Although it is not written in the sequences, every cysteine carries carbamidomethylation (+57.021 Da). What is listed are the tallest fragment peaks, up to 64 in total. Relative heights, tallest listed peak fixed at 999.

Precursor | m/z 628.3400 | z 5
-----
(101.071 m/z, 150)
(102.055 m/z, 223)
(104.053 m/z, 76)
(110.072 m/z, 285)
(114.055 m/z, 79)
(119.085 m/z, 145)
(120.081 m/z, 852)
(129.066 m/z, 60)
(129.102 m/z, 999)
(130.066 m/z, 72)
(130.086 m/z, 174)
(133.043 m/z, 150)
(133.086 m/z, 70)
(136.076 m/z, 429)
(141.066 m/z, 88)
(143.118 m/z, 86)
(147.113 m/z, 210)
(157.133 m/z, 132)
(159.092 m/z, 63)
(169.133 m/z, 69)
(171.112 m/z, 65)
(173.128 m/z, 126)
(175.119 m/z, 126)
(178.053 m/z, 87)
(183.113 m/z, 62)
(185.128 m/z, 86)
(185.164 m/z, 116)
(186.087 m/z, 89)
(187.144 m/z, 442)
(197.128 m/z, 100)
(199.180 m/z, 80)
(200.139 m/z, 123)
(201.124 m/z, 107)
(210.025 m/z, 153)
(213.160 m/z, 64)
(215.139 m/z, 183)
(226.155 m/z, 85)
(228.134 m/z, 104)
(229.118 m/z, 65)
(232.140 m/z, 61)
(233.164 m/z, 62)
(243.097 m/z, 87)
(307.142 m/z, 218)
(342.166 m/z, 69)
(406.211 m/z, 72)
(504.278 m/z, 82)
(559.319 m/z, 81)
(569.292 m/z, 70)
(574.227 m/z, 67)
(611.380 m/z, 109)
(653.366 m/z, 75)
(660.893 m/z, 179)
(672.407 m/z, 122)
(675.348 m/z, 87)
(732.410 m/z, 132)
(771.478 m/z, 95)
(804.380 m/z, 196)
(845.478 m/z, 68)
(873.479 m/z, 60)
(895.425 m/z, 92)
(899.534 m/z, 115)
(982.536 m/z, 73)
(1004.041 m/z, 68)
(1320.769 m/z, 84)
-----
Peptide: KFLDGNELTLADCNLLPKLHIVQVVCK, 0.90
Molecular formula: C140H233N37O40S2
Mass error: -4.5 ppm
Matched intensity: 47%
Bond coverage: 11 of 26
Source protein: Chloride intracellular channel protein 1 (CLIC1, O00299)
Precursor neutral mass: 3136.664 Da
Order not shown by the fragments: K1-D4, G5-N6, L8-L10, A11-L16, P17-L19, V22-V24
Matched peaks:
-----
(101.071 m/z, 150) imm Q
(102.055 m/z, 223) imm E
(104.053 m/z, 76) ?
(110.072 m/z, 285) imm H
(114.055 m/z, 79) ?
(119.085 m/z, 145) ?
(120.081 m/z, 852) imm F
(129.066 m/z, 60) ?
(129.102 m/z, 999) y1-H2O
(130.066 m/z, 72) ?
(130.086 m/z, 174) y1-NH3
(133.043 m/z, 150) imm C(cam)
(133.086 m/z, 70) ?
(136.076 m/z, 429) ?
(141.066 m/z, 88) ?
(143.118 m/z, 86) ?
(147.113 m/z, 210) y1
(157.133 m/z, 132) ?
(159.092 m/z, 63) ?
(169.133 m/z, 69) ?
(171.112 m/z, 65) ?
(173.128 m/z, 126) ?
(175.119 m/z, 126) ?
(178.053 m/z, 87) ?
(183.113 m/z, 62) ?
(185.128 m/z, 86) ?
(185.164 m/z, 116) ?
(186.087 m/z, 89) ?
(187.144 m/z, 442) ?
(197.128 m/z, 100) ?
(199.180 m/z, 80) ?
(200.139 m/z, 123) ?
(201.124 m/z, 107) ?
(210.025 m/z, 153) ?
(213.160 m/z, 64) ?
(215.139 m/z, 183) ?
(226.155 m/z, 85) ?
(228.134 m/z, 104) ?
(229.118 m/z, 65) ?
(232.140 m/z, 61) ?
(233.164 m/z, 62) ?
(243.097 m/z, 87) ?
(307.142 m/z, 218) y2
(342.166 m/z, 69) ?
(406.211 m/z, 72) y3
(504.278 m/z, 82) b4
(559.319 m/z, 81) ?
(569.292 m/z, 70) ?
(574.227 m/z, 67) ?
(611.380 m/z, 109) ?
(653.366 m/z, 75) ?
(660.893 m/z, 179) y11++
(672.407 m/z, 122) ?
(675.348 m/z, 87) b6
(732.410 m/z, 132) y6
(771.478 m/z, 95) ?
(804.380 m/z, 196) b7
(845.478 m/z, 68) y7
(873.479 m/z, 60) ?
(895.425 m/z, 92) ?
(899.534 m/z, 115) ?
(982.536 m/z, 73) y8
(1004.041 m/z, 68) y17++
(1320.769 m/z, 84) y11
-----

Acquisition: The biological source of the sample is Homo sapiens. Sample details: material: peripheral blood mononuclear cells; treatment: inflammatory stimulation; extract: cytoplasmic protein fraction; method: Q Exactive, shotgun LC-MS/MS. Enzymatic digestion was performed using trypsin. MS/MS fragmentation: HCD.